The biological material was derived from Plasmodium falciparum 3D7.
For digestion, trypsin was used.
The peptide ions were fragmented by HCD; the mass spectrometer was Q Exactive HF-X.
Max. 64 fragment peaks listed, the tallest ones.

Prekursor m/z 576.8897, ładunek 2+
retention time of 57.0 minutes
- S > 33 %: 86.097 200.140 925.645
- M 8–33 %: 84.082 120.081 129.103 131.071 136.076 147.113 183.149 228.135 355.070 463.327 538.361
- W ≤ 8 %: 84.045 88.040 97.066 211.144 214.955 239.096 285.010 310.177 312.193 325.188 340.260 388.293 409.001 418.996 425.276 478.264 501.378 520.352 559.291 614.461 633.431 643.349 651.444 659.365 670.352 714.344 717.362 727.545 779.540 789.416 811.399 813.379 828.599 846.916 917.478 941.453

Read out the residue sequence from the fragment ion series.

The precursor ion at m/z 576.8897 carries charge 2+, so its neutral mass is 1151.765 Da.

y series, reading in from the C-terminus, initial value water plus a proton (19.018):
y1 147.113: +128.095 = K
y3 388.293: +241.180 = tentatively K + L/I, order unknown
y4 501.378: +113.085 = L/I
y5 614.461: +113.083 = L/I
y6 727.545: +113.084 = L/I
y7 828.599: +101.054 = T
y8 925.645: +97.046 = P
Last y ion to whole peptide (MH+): 227.13 = tentatively A + R, or L/I + N, or Q + V, order unknown

The b series is read from the N-terminus and starts from a proton (1.007):
b2 228.135: +227.128 = tentatively A + R, or L/I + N, or Q + V, order unknown
b3 325.188: +97.053 = P

These singly charged ions give only part of the sequence: <gap 227.128>PTLLL<gap 241.180>K. L is written for L/I.

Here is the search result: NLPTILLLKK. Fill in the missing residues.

- NL: calculated 227.127, observed 227.128
- LK: calculated 241.179, observed 241.180
The whole peptide comes to 1151.764 Da, against 1151.765 measured.

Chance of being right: 99%
Peaks accounted for:
* 147.11 = y1
* 388.29 = y3
* 501.38 = y4
* 614.46 = y5
* 727.55 = y6
* 828.60 = y7
* 925.65 = y8
* 463.33 = y8^2
* 228.14 = b2
* 325.19 = b3
* 129.10 = y1-18
* 200.14 = a2
* 183.15 = internal-LP-28
* 211.14 = internal-LP
* 312.19 = internal-LPT
* 340.26 = internal-ILL
* 425.28 = internal-LPTI
* 538.36 = internal-PTILL
* 651.44 = internal-PTILLL
* 84.08 = immonium K-17
* 86.10 = immonium L/I